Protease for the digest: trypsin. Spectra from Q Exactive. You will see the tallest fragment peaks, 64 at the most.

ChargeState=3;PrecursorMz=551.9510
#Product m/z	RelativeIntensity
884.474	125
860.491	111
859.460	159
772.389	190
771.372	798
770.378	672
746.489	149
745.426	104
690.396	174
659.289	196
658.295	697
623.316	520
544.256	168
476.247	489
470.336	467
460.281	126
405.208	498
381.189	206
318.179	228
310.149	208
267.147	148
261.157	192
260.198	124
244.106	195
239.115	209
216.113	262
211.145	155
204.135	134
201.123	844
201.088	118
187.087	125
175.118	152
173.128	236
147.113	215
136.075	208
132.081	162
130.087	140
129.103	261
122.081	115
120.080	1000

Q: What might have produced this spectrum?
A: {"THAAYNLLFFASGGGK": "99%"}

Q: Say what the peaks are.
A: immonium F (120.080) | y1-H2O+ (129.103) | y1-NH3+ (130.087) | immonium Y (136.075) | y1+ (147.113) | y2+ (204.135) | b2+ (239.115) | y3+ (261.157) | b3+ (310.149) | y4+ (318.179) | b4+ (381.189) | y5+ (405.208) | y6+ (476.247) | b5+ (544.256) | y7+ (623.316) | b6+ (658.295) | y8+ (770.378) | b7+ (771.372) | b8+ (884.474)

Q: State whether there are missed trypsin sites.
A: It has none.

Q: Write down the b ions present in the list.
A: b2, b3, b4, b5, b6, b7 and b8.

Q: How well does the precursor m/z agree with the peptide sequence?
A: The deviation from the calculated m/z of 551.9510 is 0.0 ppm.

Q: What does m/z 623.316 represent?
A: The peak at m/z 623.316 comes from y7+, that is, the last 7 residues (FASGGGK), charge 1+.